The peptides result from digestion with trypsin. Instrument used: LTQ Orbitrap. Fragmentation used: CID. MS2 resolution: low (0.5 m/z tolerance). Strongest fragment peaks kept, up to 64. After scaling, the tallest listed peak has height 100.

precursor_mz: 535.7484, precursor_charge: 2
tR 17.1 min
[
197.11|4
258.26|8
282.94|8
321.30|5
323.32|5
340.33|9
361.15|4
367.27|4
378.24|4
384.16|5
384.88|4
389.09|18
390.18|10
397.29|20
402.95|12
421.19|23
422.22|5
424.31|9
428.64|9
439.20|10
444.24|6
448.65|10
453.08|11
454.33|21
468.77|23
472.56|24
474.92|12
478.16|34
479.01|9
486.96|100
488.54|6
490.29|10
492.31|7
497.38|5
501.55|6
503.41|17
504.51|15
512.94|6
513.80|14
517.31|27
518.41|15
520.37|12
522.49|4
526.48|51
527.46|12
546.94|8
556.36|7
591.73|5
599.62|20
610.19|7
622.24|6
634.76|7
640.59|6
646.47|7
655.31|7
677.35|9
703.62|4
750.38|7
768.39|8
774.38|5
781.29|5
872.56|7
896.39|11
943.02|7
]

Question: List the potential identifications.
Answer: (pyro)-QGSESPAQAGR
Estimated confidence: 90%

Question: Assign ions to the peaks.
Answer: y6 at 599.62, b5 at 472.56, b7 at 640.59, b8 at 768.39, b4-H2O at 367.27, b5-H2O at 454.33, b8-H2O at 750.38, p-H2O^2 at 526.48

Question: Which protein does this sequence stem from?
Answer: Envoplakin (EVPL, Q92817), residues 902 to 912.

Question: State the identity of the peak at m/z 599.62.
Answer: m/z 599.62 is identified as y6, representing the last 6 residues (PAQAGR), charge 1+.

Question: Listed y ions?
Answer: y6.

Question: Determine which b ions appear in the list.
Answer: b5, b7 and b8.